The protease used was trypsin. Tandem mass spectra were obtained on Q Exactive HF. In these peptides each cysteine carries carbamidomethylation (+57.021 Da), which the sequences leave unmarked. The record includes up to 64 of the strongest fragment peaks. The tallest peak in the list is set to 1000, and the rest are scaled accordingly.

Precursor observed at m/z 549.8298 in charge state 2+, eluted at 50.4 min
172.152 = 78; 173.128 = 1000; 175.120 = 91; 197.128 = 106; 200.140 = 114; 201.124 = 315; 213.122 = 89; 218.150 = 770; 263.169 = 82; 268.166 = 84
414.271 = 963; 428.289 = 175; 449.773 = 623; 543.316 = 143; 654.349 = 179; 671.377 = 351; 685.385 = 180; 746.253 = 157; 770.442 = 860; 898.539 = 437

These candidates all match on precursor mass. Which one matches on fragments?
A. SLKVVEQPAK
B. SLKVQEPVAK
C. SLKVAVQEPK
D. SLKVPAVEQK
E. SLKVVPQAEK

B = SLKVQEPVAK. Totals of matched b and y ions: 7 for A, 10 for B, 6 for C, 7 for D and 6 for E.

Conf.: 99%
Fragment assignments: {"218.150": "y2", "414.271": "y4", "543.316": "y5", "671.377": "y6", "770.442": "y7", "898.539": "y8", "449.773": "y8++", "201.124": "b2", "428.289": "b4", "685.385": "b6", "200.140": "y2-H2O", "654.349": "y6-NH3", "173.128": "a2", "197.128": "internal PV", "268.166": "internal PVA"}